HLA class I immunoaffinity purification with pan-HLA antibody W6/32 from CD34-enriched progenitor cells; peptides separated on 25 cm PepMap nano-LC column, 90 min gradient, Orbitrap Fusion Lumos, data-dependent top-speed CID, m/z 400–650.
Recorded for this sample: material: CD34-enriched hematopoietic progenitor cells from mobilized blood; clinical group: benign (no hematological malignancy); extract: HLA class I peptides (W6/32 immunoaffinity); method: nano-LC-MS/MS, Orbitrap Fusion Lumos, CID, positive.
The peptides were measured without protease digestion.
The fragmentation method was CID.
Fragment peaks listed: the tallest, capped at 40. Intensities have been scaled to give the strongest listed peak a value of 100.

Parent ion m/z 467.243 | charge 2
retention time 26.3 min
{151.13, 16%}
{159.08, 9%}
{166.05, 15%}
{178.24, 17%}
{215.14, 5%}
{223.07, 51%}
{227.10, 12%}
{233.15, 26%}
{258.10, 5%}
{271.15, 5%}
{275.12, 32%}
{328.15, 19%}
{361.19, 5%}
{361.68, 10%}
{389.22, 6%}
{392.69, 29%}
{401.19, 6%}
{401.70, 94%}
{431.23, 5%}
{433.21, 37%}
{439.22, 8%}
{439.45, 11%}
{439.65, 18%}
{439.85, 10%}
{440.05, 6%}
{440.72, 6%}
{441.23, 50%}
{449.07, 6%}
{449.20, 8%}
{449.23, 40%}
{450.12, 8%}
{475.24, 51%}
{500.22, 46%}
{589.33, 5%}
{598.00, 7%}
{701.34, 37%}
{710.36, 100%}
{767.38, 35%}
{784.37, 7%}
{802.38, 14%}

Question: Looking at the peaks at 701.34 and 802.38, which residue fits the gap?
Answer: Subtraction gives 101.04, which matches the residue mass of threonine (T) (101.05).

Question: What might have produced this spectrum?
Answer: HHSLPETL
ID confidence: 0.98

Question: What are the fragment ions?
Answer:
ion	m/z
y(2)	233.15
b(2)	275.12
b(4)	475.24
b(6)	701.34
b(7)	802.38
b(7)²⁺	401.70
y(2)-H2O	215.14
y(4)-H2O	441.23
b(7)-H2O	784.37
b(7)-H2O²⁺	392.69
int. PET	328.15
Apparently also in the isolation window: NRDNPLGM(ox)/2 at m/z 466.72, with y(1) 166.05, y(2) 223.07, b(2) 271.15, y(4) 433.21, b(4) 500.22, b(6) 710.36, b(7) 767.38